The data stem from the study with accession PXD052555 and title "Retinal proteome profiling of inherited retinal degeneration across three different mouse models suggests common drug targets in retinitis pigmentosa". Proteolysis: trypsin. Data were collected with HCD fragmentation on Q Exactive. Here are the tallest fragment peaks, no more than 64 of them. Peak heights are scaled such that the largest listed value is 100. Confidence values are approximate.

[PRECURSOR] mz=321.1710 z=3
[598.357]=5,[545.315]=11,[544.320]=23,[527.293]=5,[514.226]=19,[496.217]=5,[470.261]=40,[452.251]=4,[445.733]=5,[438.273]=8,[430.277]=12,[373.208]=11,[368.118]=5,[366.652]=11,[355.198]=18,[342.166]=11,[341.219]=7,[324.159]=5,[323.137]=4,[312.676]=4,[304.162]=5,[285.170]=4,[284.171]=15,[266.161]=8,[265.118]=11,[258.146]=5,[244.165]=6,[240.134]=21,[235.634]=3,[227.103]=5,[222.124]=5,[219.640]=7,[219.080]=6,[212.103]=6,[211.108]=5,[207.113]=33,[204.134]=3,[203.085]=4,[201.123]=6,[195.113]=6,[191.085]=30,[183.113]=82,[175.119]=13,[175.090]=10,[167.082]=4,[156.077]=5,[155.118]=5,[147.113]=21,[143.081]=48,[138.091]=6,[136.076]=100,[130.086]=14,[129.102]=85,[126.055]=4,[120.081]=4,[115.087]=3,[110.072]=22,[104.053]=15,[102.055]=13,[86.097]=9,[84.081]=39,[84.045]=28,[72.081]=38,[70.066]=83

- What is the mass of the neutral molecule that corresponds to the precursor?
  The m/z less the proton mass (1.00728), all multiplied by 3, is 960.491 Da.

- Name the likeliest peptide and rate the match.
  AYEKPPEK
P(correct): 0.99

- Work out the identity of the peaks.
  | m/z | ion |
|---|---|
| 136.076 | Imm-Y |
| 129.102 | y1-H2O+ |
| 70.066 | Imm-P |
| 470.261 | y4+ |
| 84.081 | Imm-K-NH3 |
| 207.113 | a2+ |
| 84.045 | Imm-E-H2O |
| 147.113 | y1+ |
| 355.198 | y3-H2O+ |
| 130.086 | y1-NH3+ |
| 102.055 | Imm-E |
| 373.208 | y3+ |
| 598.357 | y5+ |
| 445.733 | y7++ |
| 258.146 | y2-H2O+ |
| 452.251 | y4-H2O+ |
| 235.634 | y4++ |

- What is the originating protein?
  Interleukin enhancer-binding factor 2 (Ilf2, Q9CXY6), residues 357 to 364.

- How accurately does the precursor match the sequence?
  The theoretical value, m/z 321.1712, yields a relative error of -0.5 ppm.

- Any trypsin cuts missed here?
  None were missed.